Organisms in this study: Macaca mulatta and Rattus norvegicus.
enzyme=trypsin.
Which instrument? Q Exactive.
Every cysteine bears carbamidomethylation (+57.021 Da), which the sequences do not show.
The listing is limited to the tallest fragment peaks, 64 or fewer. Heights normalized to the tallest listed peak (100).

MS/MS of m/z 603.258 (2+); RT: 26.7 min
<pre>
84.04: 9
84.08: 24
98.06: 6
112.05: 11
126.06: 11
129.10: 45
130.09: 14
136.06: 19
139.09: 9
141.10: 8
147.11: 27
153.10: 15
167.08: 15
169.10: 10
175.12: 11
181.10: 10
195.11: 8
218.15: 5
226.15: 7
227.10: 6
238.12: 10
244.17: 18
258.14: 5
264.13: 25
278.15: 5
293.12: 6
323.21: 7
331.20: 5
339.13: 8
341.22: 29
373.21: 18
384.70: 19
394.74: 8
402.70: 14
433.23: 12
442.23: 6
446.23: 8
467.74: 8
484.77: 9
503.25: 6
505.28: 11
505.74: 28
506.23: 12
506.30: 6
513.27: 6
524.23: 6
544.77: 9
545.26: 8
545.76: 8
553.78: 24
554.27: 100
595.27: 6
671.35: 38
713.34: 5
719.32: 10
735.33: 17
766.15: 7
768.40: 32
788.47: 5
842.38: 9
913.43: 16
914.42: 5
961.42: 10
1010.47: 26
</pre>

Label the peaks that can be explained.
554.27 → prec-H3PO4²⁺
129.10 → y1-H2O
147.11 → y1
84.08 → imm(K-NH3)
373.21 → y3
244.17 → y2
735.33 → b8-H3PO4
130.09 → y1-NH3
506.23 → b5-H2O
961.42 → b10-H3PO4
84.04 → imm(E-H2O)
226.15 → y2-H2O
513.27 → y5-H3PO4
595.27 → b6
227.10 → b2
442.23 → y4-H3PO4
524.23 → b5

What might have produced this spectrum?
EPAEPAAS[+79.9663]EPK [fairly high]

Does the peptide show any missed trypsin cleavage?
No, none.

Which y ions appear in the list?
y1, y2 and y3.

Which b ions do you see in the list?
b2, b5 and b6.

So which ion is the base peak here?
Peak m/z 554.27 -> prec-H3PO4²⁺: the whole peptide after loss of phosphoric acid.